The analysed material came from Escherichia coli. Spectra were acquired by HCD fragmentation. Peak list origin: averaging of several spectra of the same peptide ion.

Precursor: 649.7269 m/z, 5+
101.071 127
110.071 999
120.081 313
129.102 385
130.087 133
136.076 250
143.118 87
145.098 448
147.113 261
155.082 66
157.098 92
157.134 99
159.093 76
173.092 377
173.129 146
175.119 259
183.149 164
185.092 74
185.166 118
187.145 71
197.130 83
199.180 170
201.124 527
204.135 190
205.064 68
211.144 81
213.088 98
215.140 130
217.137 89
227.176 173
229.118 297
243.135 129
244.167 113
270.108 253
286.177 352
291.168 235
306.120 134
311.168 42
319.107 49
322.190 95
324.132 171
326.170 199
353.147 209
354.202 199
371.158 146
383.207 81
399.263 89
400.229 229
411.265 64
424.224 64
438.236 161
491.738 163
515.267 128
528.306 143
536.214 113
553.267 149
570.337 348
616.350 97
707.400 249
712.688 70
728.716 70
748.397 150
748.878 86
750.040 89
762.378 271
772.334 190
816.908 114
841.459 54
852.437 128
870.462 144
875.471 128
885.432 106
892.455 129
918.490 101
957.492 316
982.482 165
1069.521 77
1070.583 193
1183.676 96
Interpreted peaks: 147.113 y1, 204.135 y2, 291.168 y3, 438.236 y4, 748.397 y7, 892.455 y9, 515.267 y10(2+), 750.040 y22(3+), 173.092 b2, 286.177 b3, 399.263 b4, 528.306 b5, 129.102 y1-18, 130.087 y1-17, 155.082 b2-18, 145.098 a2, 270.108 internal PGD, 311.168 internal PVN, 322.190 internal LAH, 371.158 internal PGDT, 110.071 imm. H, 120.081 imm. F
Best match: TALLEPGDTVLGM(ox)N(deam)LAHGGHLTHGSPVNFSGK
Certainty: leaning, 80%
Other possibilities: TALLEPGDTVLGM(ox)NLAHGGHLTHGSPVN(deam)FSGK (doubtful, 10%)
Same sequence; the site is what is uncertain.
From protein: Serine hydroxymethyltransferase (glyA, P0A825)
Taxon: Escherichia coli